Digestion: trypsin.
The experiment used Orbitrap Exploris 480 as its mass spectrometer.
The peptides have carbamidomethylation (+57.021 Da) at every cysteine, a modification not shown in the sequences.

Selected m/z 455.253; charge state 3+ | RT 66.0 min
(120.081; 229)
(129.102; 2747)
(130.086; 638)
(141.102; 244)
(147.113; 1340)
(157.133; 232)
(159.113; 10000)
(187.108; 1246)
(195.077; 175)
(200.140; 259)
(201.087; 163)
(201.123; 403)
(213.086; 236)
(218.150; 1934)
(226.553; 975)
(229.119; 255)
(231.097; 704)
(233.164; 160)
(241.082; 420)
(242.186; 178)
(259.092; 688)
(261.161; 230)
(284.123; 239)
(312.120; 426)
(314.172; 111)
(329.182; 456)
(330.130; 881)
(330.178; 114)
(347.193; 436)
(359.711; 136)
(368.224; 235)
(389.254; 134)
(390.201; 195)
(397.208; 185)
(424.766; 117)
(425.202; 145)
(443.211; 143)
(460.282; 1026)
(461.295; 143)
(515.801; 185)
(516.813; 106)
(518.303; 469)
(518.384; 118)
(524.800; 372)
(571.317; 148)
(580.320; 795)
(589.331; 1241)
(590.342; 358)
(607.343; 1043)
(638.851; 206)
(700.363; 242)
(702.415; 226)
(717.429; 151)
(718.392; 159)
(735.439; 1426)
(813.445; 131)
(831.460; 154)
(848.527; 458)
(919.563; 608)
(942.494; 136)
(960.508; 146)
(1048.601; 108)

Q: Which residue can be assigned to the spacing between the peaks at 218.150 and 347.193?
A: The gap comes to 129.043. The residue that fits is glutamate (E), residue mass 129.043.

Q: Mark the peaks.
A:
- F immonium, 120.081
- y1-H2O, 129.102
- y1-NH3, 130.086
- y1, 147.113
- a2, 159.113
- b2, 187.108
- y2-H2O, 200.140
- internal-EA, 201.087
- y2-NH3, 201.123
- y2, 218.150
- internal-VE, 229.119
- internal-EE-CO, 231.097
- internal-FI-CO, 233.164
- internal-EE-H2O, 241.082
- internal-IK, 242.186
- internal-EE, 259.092
- internal-FI, 261.161
- internal-EEA-H2O, 312.120
- internal-EAI, 314.172
- y3-H2O, 329.182
- internal-EEA, 330.130
- y3, 347.193
- y6-NH3++, 359.711
- y6++, 368.224
- internal-IKF, 389.254
- internal-FIE, 390.201
- y7++, 424.766
- internal-EEAI, 443.211
- y4, 460.282
- y9-H2O++, 515.801
- y9++, 524.800
- y10-H2O++, 580.320
- y10++, 589.331
- y5, 607.343
- y6-H2O, 717.429
- y6, 735.439
- y7, 848.527
- y8, 919.563
- y9, 1048.601

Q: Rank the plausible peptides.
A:
- SVEEAIKFIEAK (0.99)